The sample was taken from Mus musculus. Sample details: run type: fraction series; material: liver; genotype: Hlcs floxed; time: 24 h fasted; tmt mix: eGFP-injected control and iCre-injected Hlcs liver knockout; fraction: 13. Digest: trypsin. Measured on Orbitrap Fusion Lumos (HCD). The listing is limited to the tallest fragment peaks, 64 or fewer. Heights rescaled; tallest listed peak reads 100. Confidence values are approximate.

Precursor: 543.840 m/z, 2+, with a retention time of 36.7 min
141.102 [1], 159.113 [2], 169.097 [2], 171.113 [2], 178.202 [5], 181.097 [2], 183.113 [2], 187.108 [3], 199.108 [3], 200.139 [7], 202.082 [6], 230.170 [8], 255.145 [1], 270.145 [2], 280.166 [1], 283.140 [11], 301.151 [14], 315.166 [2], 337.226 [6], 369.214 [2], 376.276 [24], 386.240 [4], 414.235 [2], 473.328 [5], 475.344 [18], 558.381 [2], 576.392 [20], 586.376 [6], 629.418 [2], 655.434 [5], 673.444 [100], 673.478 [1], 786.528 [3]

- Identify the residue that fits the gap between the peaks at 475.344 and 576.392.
  The distance between the peaks is 101.048, which fits the residue mass of threonine (T), 101.048.

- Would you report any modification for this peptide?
  Yes, it has a TMT 6/10/11-plex tag on K8.

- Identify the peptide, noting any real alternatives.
  VSNLPTVK[+229.1629]
Chance of being right: 0.99

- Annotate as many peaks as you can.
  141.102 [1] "none", 159.113 [2] "a2", 169.097 [2] "b2-H2O", 171.113 [2] "internal PT-CO", 178.202 [5] "none", 181.097 [2] "internal PT-H2O", 183.113 [2] "none", 187.108 [3] "b2", 199.108 [3] "internal PT", 200.139 [7] "none", 202.082 [6] "internal SN", 230.170 [8] "whole tag", 255.145 [1] "none", 270.145 [2] "none", 280.166 [1] "none", 283.140 [11] "b3-H2O", 301.151 [14] "b3", 315.166 [2] "internal SNL", 337.226 [6] "y4^2", 369.214 [2] "none", 376.276 [24] "y1", 386.240 [4] "a4", 414.235 [2] "b4", 473.328 [5] "none", 475.344 [18] "y2", 558.381 [2] "y3-H2O", 576.392 [20] "y3", 586.376 [6] "none", 629.418 [2] "none", 655.434 [5] "y4-H2O", 673.444 [100] "y4", 673.478 [1] "none", 786.528 [3] "y5"